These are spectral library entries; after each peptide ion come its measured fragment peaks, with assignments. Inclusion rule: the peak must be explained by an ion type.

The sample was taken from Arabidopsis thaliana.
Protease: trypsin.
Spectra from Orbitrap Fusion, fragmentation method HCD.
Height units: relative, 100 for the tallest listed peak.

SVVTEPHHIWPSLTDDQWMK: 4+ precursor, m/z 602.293
<pre>
MZ 130.086; height 6; ion y1-NH3
MZ 147.113; height 10; ion y1
MZ 159.092; height 28; ion imm(W)
MZ 159.113; height 100; ion a2
MZ 167.081; height 7; ion internal PS-H2O
MZ 173.128; height 6; ion internal VT-CO
MZ 183.113; height 8; ion internal VT-H2O
MZ 185.092; height 7; ion internal PS
MZ 187.108; height 40; ion b2
MZ 201.123; height 7; ion internal VT
MZ 235.119; height 9; ion internal PH
MZ 244.092; height 5; ion internal DQ
MZ 278.153; height 9; ion y2
MZ 286.176; height 8; ion b3
MZ 359.120; height 6; ion internal DDQ
MZ 372.178; height 9; ion internal PHH
MZ 460.167; height 6; ion internal TDDQ
MZ 464.233; height 13; ion y3
MZ 485.262; height 10; ion internal PHHI
MZ 545.200; height 5; ion internal DDQW
MZ 574.277; height 13; ion y4-H2O
MZ 575.269; height 9; ion y4-NH3
MZ 592.293; height 11; ion y4
MZ 593.800; height 10; ion b10(2+)
MZ 610.784; height 6; ion y10(2+)
MZ 671.343; height 13; ion internal PHHIW
MZ 676.843; height 9; ion b12-H2O(2+)
MZ 677.345; height 11; ion b12-H2O(2+) iso1
MZ 685.846; height 6; ion b12(2+)
MZ 707.318; height 19; ion y5
MZ 822.345; height 34; ion y6
MZ 887.431; height 6; ion b8
MZ 923.393; height 44; ion y7
MZ 1036.478; height 8; ion y8
MZ 1123.504; height 8; ion y9
MZ 1186.598; height 13; ion b10
MZ 1202.552; height 11; ion y10-H2O
MZ 1220.557; height 9; ion y10
</pre>
Estimated confidence: high

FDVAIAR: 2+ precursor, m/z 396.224
<pre>
MZ 72.081; height 17; ion imm(V)
MZ 86.096; height 6; ion imm(L/I)
MZ 120.081; height 100; ion imm(F)
MZ 175.119; height 21; ion y1
MZ 229.129; height 8; ion y2-NH3
MZ 235.108; height 12; ion a2
MZ 246.157; height 7; ion y2
MZ 263.103; height 16; ion b2
MZ 359.245; height 8; ion y3
MZ 430.277; height 27; ion y4
MZ 529.346; height 33; ion y5
MZ 644.370; height 23; ion y6
</pre>
Estimated confidence: high

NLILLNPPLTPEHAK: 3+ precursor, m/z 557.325
<pre>
MZ 110.071; height 6; ion imm(H)
MZ 183.149; height 5; ion internal PL-CO
MZ 199.180; height 25; ion internal LI-CO
MZ 200.139; height 97; ion a2
MZ 211.107; height 4; ion b2-NH3
MZ 211.143; height 4; ion internal PL
MZ 218.150; height 5; ion y2
MZ 227.175; height 36; ion internal LI
MZ 228.134; height 67; ion b2
MZ 282.148; height 4; ion y5-H2O(2+)
MZ 308.197; height 4; ion internal PPL
MZ 324.192; height 5; ion b3-NH3
MZ 340.258; height 5; ion internal LIL
MZ 341.218; height 42; ion b3
MZ 355.208; height 10; ion y3
MZ 409.241; height 4; ion internal PPLT
MZ 437.741; height 4; ion y8-H2O(2+)
MZ 446.747; height 18; ion y8(2+)
MZ 454.303; height 16; ion b4
MZ 495.274; height 100; ion y9(2+)
MZ 543.783; height 5; ion y10-NH3(2+)
MZ 552.298; height 5; ion y10(2+)
MZ 567.389; height 4; ion b5
MZ 581.305; height 35; ion y5
MZ 681.430; height 6; ion b6
MZ 682.351; height 22; ion y6
MZ 795.434; height 11; ion y7
MZ 874.472; height 5; ion y8-H2O
MZ 892.487; height 50; ion y8
MZ 971.524; height 6; ion y9-H2O
MZ 989.539; height 67; ion y9
MZ 1103.584; height 13; ion y10
</pre>
Estimated confidence: high

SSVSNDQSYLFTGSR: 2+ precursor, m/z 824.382
<pre>
MZ 147.078; height 8; ion a2
MZ 159.112; height 8; ion internal SV-CO
MZ 175.071; height 19; ion b2
MZ 175.119; height 16; ion y1
MZ 187.107; height 15; ion internal SV
MZ 202.083; height 13; ion internal SN
MZ 256.129; height 40; ion b3-H2O
MZ 274.139; height 17; ion b3
MZ 319.172; height 38; ion y3
MZ 420.221; height 60; ion y4
MZ 567.289; height 80; ion y5
MZ 573.210; height 13; ion b6-NH3
MZ 680.374; height 56; ion y6
MZ 843.438; height 54; ion y7
MZ 930.470; height 100; ion y8
MZ 1040.510; height 11; ion y9-H2O
MZ 1041.504; height 28; ion y9-NH3
MZ 1058.529; height 79; ion y9
MZ 1173.551; height 59; ion y10
MZ 1287.593; height 51; ion y11
MZ 1374.630; height 81; ion y12
</pre>
Estimated confidence: high

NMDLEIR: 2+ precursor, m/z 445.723
<pre>
MZ 86.096; height 34; ion imm(L/I)
MZ 87.055; height 14; ion a1
MZ 88.039; height 30; ion imm(D)
MZ 104.053; height 16; ion imm(M)
MZ 158.092; height 11; ion y1-NH3
MZ 175.119; height 32; ion y1
MZ 201.124; height 11; ion internal DL-CO
MZ 218.096; height 29; ion a2
MZ 229.065; height 11; ion b2-NH3
MZ 229.119; height 5; ion internal DL
MZ 246.091; height 10; ion b2
MZ 247.073; height 5; ion internal MD
MZ 271.177; height 12; ion y2-NH3
MZ 288.204; height 58; ion y2
MZ 399.232; height 5; ion y3-H2O
MZ 417.246; height 27; ion y3
MZ 530.330; height 67; ion y4
MZ 627.348; height 8; ion y5-H2O
MZ 628.333; height 6; ion y5-NH3
MZ 645.358; height 100; ion y5
MZ 776.401; height 8; ion y6
</pre>
Estimated confidence: high

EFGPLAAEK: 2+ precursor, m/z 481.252
<pre>
MZ 84.044; height 9; ion imm(E-H2O)
MZ 84.080; height 13; ion imm(K-NH3)
MZ 86.096; height 13; ion imm(L/I)
MZ 102.055; height 10; ion a1
MZ 120.081; height 65; ion imm(F)
MZ 127.086; height 26; ion internal GP-CO
MZ 129.102; height 22; ion y1-H2O
MZ 130.086; height 12; ion y1-NH3
MZ 147.113; height 43; ion y1
MZ 155.081; height 29; ion internal GP
MZ 183.149; height 20; ion internal PL-CO
MZ 201.089; height 4; ion internal AE
MZ 211.144; height 6; ion internal PL
MZ 249.123; height 88; ion a2
MZ 258.145; height 21; ion y2-H2O
MZ 259.108; height 54; ion b2-H2O
MZ 268.167; height 14; ion internal GPL
MZ 276.156; height 24; ion y2
MZ 282.181; height 10; ion internal PLA
MZ 314.687; height 65; ion y6(2+)
MZ 339.203; height 9; ion internal GPLA
MZ 343.198; height 14; ion y7(2+)
MZ 347.193; height 49; ion y3
MZ 353.220; height 4; ion internal PLAA
MZ 413.181; height 16; ion b4-H2O
MZ 418.230; height 96; ion y4
MZ 526.266; height 9; ion b5-H2O
MZ 531.314; height 58; ion y5
MZ 628.367; height 39; ion y6
MZ 685.388; height 100; ion y7
</pre>
Estimated confidence: high